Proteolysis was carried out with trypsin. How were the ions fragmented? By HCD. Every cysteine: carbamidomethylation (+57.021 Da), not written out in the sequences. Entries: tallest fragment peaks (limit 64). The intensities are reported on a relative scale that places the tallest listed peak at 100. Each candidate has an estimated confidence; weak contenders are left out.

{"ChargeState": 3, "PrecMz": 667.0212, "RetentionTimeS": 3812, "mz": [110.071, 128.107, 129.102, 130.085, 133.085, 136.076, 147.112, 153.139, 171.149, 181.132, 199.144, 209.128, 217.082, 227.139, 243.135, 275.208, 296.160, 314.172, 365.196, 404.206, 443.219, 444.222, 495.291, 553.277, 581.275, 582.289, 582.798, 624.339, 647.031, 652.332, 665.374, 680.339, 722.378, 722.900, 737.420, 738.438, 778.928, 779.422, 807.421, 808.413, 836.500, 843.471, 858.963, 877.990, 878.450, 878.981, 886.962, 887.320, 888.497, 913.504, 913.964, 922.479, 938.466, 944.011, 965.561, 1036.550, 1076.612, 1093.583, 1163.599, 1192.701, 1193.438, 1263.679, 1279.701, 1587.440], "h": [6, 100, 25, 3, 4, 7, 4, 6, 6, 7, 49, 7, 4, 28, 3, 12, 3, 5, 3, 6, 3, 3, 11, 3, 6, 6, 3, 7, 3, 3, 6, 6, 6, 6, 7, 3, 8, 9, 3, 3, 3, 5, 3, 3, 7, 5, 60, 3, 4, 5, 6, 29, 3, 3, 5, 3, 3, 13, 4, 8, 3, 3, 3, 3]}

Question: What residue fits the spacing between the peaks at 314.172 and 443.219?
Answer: Peak-to-peak difference 129.047; matches glutamate (E), residue mass 129.043.

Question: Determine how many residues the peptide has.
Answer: 17 residues.

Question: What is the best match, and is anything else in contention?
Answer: (+42.01)-LASELNHVQEVLEGYKK
Probability correct: 0.99
Not ruled out: n/a

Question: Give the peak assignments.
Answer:
110.07  immonium H
128.11  a1
129.10  y1-H2O
130.09  y1-NH3
136.08  immonium Y
147.11  y1
199.14  a2
209.13  b2-H2O
217.08  int(SE)
227.14  b2
243.14  int(EL)
275.21  y2
296.16  b3-H2O
314.17  b3
365.20  int(LNH)
404.21  b7^2
443.22  b4
495.29  y4
582.29  b10^2
624.34  y5
652.33  b6-H2O
665.37  y11^2
722.38  y12^2
737.42  y6
778.93  y13^2
836.50  y7
878.45  y15-NH3^2
886.96  y15^2
913.96  y16-NH3^2
922.48  y16^2
1093.58  y9

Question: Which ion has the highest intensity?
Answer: That's a1 at m/z 128.107, in other words the first residue (L), charge 1+, minus CO.

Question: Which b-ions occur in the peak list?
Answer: b2, b3, b4, b7 and b10.

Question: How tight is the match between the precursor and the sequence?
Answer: From the calculated m/z, 667.0213, an error of -0.2 ppm follows.